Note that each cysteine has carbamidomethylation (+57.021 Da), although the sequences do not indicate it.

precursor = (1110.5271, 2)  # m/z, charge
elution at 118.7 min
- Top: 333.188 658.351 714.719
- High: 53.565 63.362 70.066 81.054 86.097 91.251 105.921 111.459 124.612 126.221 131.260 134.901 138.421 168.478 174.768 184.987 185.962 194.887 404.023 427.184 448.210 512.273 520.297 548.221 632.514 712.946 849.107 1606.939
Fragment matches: 333.188 (y3); 448.210 (y4); 658.351 (y6); 512.273 (b5); 427.184 (internal PDVD); 70.066 (immonium P); 86.097 (immonium L/I)
Top candidate: ISPDVDLTWYQEDPLDTGR [60%]

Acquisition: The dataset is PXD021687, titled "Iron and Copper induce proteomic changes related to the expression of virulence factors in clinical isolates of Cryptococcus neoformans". The sample analysed here came from Cryptococcus neoformans VNI. Recorded for this sample: strain: clinical isolate 2807 (VNI); material: cytoplasmic protein extract of yeast cells; medium: minimal medium. Protein cleavage by trypsin. Measured on Q Exactive HF.